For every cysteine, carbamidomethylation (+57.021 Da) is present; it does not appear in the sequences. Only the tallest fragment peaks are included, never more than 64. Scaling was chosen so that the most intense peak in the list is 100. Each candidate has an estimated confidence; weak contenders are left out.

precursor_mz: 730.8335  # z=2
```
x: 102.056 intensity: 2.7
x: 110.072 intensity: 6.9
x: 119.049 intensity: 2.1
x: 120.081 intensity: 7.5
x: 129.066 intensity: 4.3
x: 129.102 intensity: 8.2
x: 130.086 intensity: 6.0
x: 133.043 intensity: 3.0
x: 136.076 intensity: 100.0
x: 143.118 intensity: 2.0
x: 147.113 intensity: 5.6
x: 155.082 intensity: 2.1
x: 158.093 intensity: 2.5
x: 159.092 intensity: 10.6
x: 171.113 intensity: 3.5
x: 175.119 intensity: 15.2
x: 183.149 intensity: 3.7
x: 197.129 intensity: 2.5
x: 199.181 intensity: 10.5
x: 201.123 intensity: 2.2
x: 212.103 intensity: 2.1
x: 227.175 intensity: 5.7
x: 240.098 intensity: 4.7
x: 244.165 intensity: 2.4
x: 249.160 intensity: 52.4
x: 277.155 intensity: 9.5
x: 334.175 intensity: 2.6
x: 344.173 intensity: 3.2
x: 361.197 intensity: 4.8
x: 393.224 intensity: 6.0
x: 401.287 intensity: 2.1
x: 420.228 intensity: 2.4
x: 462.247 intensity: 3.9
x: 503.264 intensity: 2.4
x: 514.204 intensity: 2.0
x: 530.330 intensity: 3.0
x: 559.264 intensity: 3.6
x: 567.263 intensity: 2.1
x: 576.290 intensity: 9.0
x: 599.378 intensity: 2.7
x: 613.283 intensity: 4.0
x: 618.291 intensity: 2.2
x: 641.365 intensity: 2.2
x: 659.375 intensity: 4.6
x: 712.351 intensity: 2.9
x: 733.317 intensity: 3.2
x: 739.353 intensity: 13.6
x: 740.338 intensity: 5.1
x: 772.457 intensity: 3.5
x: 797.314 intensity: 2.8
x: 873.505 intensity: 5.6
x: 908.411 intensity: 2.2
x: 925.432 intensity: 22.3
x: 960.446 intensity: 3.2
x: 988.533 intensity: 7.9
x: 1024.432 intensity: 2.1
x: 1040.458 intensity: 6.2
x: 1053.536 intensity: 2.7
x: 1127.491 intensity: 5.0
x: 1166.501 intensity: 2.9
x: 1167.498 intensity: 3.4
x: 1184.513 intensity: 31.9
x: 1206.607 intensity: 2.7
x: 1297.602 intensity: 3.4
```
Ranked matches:
1) YLGSDWYNTWR: near certain
Calculated mass: 1459.6521 Da
Precursor error: +0.3 ppm
Backbone bonds with an ion: 10 of 10
Protein: Sperm microtubule inner protein 6 (SPMIP6, Q8NCR6)
Taxon: Homo sapiens
Fragment ions: 136.076 immonium Y | 143.118 internal LG-28 | 158.093 y(1)-17 | 159.092 immonium W | 171.113 internal LG | 175.119 y(1) | 249.160 a(2) | 277.155 b(2) | 334.175 b(3) | 344.173 y(2)-17 | 361.197 y(2) | 462.247 y(3) | 559.264 y(4)-17 | 576.290 y(4) | 739.353 y(5) | 908.411 y(6)-17 | 925.432 y(6) | 1040.458 y(7) | 1127.491 y(8) | 1166.501 y(9)-18 | 1167.498 y(9)-18+i | 1184.513 y(9) | 1297.602 y(10)

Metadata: Organism: Homo sapiens. Experimental condition: material: ejaculated spermatozoa. How were the ions fragmented? By HCD.